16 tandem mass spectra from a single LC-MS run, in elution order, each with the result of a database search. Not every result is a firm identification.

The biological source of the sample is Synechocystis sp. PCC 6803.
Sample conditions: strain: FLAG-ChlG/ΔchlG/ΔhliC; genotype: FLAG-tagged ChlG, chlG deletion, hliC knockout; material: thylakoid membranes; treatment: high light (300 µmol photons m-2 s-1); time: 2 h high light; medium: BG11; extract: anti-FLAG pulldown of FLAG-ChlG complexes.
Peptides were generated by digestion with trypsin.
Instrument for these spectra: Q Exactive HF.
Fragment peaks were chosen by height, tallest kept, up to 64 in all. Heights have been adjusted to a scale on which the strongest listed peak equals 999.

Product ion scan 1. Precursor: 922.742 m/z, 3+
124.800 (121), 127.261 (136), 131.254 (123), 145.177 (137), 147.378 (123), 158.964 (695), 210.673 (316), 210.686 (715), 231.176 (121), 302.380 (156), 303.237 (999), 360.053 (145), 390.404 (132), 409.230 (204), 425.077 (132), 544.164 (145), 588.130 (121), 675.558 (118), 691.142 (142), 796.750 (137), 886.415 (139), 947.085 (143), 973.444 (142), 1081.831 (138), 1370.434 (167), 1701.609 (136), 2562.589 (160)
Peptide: QVHSFFEDSQDLETESQGYEPHR via the M+1 peak (0.60)
Ions assigned: {"y3": 409.230, "y7": 886.415, "y8": 973.444}

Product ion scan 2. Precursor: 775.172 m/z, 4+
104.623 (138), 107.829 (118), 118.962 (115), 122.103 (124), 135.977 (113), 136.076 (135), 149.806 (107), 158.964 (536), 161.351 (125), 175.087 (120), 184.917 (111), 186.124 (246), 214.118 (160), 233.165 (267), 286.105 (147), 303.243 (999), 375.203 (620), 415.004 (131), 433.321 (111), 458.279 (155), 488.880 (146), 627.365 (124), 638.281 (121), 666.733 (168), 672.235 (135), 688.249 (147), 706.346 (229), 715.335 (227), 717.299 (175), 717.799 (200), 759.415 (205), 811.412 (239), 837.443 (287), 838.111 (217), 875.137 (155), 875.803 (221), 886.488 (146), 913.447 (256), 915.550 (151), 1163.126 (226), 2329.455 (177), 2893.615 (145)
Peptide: IFNVLGEPVDNKGPVPAGETFPIHRPAPK via the M+1 peak (0.60)
Ions assigned: {"a2": 233.165, "b3": 375.203, "y8++": 458.279, "y14++": 759.415, "y24+++": 837.443, "y25+++": 875.137, "y8": 915.550}

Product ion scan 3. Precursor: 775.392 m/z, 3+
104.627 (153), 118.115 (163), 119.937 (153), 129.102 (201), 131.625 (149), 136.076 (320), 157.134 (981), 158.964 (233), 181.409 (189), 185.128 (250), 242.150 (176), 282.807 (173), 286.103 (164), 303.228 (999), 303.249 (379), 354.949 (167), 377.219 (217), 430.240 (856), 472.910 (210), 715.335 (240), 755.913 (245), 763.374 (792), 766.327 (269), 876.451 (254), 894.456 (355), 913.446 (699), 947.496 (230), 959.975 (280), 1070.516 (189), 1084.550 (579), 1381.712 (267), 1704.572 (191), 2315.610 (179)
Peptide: ALGYMYDKPTVHALFADAPSR via the M+1 peak (0.99)
Mods: none; Protein match: Large ribosomal subunit protein bL17 (rplQ, P73296)
Ions assigned: {"imm Y": 136.076, "a2": 157.134, "b2": 185.128, "b3": 242.150, "y4": 430.240, "y7": 763.374, "y8": 876.451, "y16++": 894.456, "y9": 947.496, "y17++": 959.975, "y10": 1084.550, "y13": 1381.712}

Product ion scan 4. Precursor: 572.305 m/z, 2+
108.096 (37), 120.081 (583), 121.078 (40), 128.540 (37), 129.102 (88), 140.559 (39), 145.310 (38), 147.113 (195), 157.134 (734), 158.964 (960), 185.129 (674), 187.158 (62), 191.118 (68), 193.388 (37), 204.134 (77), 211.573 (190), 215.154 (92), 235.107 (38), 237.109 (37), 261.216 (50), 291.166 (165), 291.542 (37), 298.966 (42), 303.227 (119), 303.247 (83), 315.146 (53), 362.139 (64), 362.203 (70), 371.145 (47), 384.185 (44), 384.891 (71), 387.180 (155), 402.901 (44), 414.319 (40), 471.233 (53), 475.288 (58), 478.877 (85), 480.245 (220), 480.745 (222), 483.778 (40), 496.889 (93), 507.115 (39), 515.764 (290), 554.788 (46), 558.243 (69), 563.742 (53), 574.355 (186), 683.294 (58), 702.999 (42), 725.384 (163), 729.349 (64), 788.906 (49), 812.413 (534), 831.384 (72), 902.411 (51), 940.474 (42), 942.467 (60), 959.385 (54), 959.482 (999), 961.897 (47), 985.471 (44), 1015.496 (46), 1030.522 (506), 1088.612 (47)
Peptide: LAFSEVLASGK + a sodium ion in place of a proton (+21.982 Da) (site open) (0.90)
Protein match: Photosystem II assembly factor Ycf39 (ycf39, P74429)
Ions assigned: {"imm F": 120.081, "y1-H2O": 129.102, "y1": 147.113, "a2": 157.134, "b2": 185.129, "y2": 204.134, "int(FS)": 235.107, "y3": 291.166, "y4": 362.203, "y5": 475.288, "y9++": 480.245, "y9++ 13C": 480.745, "y10++": 515.764, "y6": 574.355, "y7": 725.384, "y8": 812.413, "b9": 940.474, "y9": 959.482, "y10": 1030.522}

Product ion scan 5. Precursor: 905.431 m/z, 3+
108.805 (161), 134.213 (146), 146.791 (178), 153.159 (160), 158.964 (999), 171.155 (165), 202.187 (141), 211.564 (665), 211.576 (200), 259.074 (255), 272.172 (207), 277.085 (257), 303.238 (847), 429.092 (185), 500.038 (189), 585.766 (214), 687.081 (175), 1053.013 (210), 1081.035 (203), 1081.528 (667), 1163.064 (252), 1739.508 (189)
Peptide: EM(ox)LYGPENEELVNHTNLVDVEPR via the M+1 peak (0.25); or EM(ox)LYGPENEELVNHTN(deam)LVDVEPR (0.10); or EM(ox)LYGPENEELVN(deam)HTNLVDVEPR (0.10); or EM(ox)LYGPEN(deam)EELVNHTNLVDVEPR (0.10)
Ions assigned, taking the likeliest candidate: {"b2-H2O": 259.074, "y2": 272.172, "b2": 277.085, "y19++": 1081.035, "y19++ 13C": 1081.528}

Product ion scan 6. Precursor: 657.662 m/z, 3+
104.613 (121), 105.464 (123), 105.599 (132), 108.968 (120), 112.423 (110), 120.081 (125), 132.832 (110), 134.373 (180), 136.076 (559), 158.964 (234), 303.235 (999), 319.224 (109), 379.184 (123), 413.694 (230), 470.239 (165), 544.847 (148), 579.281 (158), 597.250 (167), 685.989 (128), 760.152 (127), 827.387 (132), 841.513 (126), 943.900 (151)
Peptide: HFTATGAASLYASLADM(ox)VK via the M+1 peak (0.60)
Ions assigned: {"imm F": 120.081, "imm Y": 136.076, "b8++": 379.184, "b9-H2O++": 413.694, "b10-H2O++": 470.239, "y5": 579.281}

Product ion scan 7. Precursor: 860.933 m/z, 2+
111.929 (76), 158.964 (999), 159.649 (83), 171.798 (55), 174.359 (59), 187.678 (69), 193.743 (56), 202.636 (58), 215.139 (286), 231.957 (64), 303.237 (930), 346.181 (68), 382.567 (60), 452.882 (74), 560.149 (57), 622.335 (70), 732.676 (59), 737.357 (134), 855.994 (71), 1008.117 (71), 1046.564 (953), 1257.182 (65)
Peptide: ELSDTQPLVDLYNGR via the M+1 peak (0.90)
Mods: none; Protein match: UDP-glucose 4-epimerase (slr1540, P73424)
Ions assigned: {"a2": 215.139, "y3": 346.181, "y5": 622.335, "y6": 737.357, "y9": 1046.564}

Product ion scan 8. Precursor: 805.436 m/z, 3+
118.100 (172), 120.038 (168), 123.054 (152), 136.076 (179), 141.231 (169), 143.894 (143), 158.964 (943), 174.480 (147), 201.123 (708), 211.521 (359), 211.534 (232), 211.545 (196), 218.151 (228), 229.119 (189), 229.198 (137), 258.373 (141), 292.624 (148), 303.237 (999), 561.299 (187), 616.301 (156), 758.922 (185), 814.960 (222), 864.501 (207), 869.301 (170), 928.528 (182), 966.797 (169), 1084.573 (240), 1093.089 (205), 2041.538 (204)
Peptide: VENNTQVIVSGIDKELLGNTAAK via the M+1 peak (0.90)
Mods: none; Protein match: Large ribosomal subunit protein uL6 (rplF, P73306)
Ions assigned: {"a2": 201.123, "y2": 218.151, "b2": 229.119, "y6": 561.299, "y16++": 814.960, "y17++": 864.501, "y18++": 928.528, "b10": 1084.573, "y21++": 1093.089}

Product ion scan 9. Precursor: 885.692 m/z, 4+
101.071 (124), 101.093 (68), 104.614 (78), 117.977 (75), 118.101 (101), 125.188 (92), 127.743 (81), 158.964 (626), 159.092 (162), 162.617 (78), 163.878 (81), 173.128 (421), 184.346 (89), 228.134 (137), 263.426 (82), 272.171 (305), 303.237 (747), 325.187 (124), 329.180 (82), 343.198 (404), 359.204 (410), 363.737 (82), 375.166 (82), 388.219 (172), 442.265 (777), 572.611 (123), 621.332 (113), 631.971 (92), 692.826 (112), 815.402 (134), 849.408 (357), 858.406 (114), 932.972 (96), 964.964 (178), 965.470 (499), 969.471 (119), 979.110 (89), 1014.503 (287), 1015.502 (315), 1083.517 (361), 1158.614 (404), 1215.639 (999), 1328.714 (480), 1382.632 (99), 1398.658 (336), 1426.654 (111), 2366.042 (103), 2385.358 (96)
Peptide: RAAEYM(ox)THAPLGSLNSVGGVITDVNSFNYVSPR via the M+1 peak (0.90)
Mods: oxidation on M6; Protein match: Photosystem II CP43 reaction center protein (psbC, P09193)
Ions assigned: {"y2": 272.171, "y3": 359.204, "b16+++": 572.611, "y5": 621.332, "b13-NH3++": 692.826, "b16-H2O++": 849.408, "b16++": 858.406, "b19++": 964.964, "b19++ 13C": 965.470, "y8": 969.471, "b20++": 1014.503, "y9": 1083.517, "y12": 1398.658}

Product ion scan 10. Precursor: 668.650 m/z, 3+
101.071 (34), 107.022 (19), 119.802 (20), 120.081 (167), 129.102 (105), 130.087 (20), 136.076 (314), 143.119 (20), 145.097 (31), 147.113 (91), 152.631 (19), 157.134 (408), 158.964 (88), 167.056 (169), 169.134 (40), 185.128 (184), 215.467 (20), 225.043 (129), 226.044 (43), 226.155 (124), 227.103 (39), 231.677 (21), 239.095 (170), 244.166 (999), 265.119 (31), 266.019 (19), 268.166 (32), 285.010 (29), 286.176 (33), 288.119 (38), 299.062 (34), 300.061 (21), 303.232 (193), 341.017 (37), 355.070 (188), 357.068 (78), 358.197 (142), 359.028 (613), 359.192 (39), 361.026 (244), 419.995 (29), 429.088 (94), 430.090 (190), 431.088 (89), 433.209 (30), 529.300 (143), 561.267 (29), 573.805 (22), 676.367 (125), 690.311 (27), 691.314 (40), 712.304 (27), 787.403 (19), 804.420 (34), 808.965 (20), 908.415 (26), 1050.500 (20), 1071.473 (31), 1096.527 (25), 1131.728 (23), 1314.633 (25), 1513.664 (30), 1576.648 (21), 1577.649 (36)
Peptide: none found

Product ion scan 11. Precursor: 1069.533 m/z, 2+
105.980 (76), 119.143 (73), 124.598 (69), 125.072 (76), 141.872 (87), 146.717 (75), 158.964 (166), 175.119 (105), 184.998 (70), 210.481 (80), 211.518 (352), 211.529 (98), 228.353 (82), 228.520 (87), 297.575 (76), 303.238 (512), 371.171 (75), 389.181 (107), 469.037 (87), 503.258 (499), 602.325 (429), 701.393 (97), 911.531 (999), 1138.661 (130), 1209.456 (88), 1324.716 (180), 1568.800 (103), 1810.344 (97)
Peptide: AFSTYNEGENLPLVVGGVDR via the M+1 peak (0.90)
Mods: none; Protein match: Sll1830 protein (sll1830, P73120)
Ions assigned: {"y1": 175.119, "b4-H2O": 389.181, "y5": 503.258, "y6": 602.325, "y7": 701.393, "y9": 911.531, "y11": 1138.661, "y13": 1324.716}

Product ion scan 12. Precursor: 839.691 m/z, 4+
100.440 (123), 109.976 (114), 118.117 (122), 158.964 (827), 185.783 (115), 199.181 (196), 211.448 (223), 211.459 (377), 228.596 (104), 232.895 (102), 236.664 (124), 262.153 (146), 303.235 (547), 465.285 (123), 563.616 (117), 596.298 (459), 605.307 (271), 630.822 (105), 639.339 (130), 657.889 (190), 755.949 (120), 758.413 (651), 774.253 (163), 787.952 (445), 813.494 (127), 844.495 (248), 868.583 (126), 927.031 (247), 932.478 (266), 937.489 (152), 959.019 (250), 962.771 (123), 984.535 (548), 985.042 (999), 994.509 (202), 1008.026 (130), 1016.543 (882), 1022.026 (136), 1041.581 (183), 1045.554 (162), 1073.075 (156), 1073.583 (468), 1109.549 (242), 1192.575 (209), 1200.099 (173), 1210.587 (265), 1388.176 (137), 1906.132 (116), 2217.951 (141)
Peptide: no peptide assigned

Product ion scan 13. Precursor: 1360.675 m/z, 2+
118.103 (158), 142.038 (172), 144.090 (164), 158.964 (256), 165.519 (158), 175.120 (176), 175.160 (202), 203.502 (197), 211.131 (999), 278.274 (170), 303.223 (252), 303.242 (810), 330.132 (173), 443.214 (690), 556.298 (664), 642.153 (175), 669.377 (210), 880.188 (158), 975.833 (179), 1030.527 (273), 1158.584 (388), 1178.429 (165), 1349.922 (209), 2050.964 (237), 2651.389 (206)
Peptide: IAEEIIFGEEEVTTGASNDLQQVAR via the M+1 peak (0.90)
Mods: none; Protein match: ATP-dependent zinc metalloprotease FtsH 3 (ftsH3, P72991)
Ions assigned: {"y1": 175.120, "int(AEE)": 330.132, "b4": 443.214, "b5": 556.298, "b6": 669.377, "y9": 1030.527, "y11": 1158.584, "y19": 2050.964}

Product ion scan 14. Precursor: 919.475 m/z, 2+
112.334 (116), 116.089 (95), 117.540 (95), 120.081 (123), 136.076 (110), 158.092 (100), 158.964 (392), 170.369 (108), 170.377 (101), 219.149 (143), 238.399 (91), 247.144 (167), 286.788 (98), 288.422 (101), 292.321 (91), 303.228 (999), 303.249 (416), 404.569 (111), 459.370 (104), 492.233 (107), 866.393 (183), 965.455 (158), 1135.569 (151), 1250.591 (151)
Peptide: FVAGIVDGIVGM(ox)AVDETK via the M+1 peak (0.90)
Mods: oxidation on M12; Protein match: Trigger factor (tig, Q55511)
Ions assigned: {"imm F": 120.081, "a2": 219.149, "b2": 247.144, "y4": 492.233, "y8": 866.393, "y9": 965.455, "y11": 1135.569, "y12": 1250.591}

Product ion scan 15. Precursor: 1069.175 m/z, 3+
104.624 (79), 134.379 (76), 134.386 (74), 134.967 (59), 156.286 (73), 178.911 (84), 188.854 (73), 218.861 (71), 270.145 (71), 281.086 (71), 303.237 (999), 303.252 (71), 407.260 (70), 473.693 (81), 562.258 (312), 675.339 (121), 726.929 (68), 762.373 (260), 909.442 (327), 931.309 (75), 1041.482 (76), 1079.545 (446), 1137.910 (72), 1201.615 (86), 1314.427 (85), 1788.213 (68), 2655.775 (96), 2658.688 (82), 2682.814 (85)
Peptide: VTAYEEGVSSESGGNNFGLNLGLFSIGNSER via the M+1 peak (0.60)
Ions assigned: {"y5": 562.258, "y6": 675.339, "y7": 762.373, "y8": 909.442, "y10": 1079.545}

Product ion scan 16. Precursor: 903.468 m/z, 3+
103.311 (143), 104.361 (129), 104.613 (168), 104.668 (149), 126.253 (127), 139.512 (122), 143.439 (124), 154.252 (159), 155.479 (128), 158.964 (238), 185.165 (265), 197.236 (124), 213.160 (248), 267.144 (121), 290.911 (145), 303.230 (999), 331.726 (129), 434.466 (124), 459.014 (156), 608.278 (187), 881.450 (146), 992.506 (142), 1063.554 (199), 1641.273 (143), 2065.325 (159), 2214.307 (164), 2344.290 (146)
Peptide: LVSFFQEVSQHSAAIAGTLLGNFDR via the M+1 peak (0.60)
Ions assigned: {"a2": 185.165, "b2": 213.160, "y5": 608.278, "y9": 992.506, "y10": 1063.554}